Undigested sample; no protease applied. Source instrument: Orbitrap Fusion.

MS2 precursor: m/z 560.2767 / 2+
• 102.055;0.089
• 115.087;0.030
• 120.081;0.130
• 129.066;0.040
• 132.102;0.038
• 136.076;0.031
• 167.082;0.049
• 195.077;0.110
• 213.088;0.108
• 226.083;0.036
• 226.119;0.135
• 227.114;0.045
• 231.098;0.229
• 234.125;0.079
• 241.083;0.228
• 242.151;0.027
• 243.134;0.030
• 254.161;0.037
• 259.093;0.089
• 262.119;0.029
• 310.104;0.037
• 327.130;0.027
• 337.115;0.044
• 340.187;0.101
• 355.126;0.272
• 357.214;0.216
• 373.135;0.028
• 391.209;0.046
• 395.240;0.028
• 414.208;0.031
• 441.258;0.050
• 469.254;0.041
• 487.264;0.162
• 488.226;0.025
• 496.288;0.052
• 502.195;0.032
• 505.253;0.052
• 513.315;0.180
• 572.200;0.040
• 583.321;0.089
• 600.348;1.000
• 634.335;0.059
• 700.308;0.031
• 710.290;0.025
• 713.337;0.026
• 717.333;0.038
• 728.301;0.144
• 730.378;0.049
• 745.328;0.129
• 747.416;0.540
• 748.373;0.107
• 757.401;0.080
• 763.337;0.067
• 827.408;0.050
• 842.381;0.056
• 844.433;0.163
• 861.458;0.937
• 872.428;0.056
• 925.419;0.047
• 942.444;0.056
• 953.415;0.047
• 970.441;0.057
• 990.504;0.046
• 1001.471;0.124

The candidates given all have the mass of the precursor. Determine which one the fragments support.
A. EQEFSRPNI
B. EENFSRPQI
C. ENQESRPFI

B fits best. Matches among the b and y ions: 2 for A, 10 for B and 2 for C.

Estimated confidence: 99%
Ion assignments: 102.055 a1, 120.081 immonium F, 132.102 y1, 226.119 int. PQ, 231.098 a2, 234.125 int. NF-CO, 241.083 b2-H2O, 242.151 y2-H2O, 243.134 y2-NH3, 254.161 int. RP, 259.093 b2, 262.119 int. NF, 340.187 y3-NH3, 355.126 b3-H2O, 357.214 y3, 373.135 b3, 391.209 int. FSR, 469.254 int. SRPQ, 496.288 y4-NH3, 502.195 b4-H2O, 505.253 int. NFSR, 513.315 y4, 583.321 y5-NH3, 600.348 y5, 745.328 b6-H2O, 747.416 y6, 763.337 b6, 842.381 b7-H2O, 844.433 y7-NH3, 861.458 y7, 970.441 b8-H2O, 990.504 y8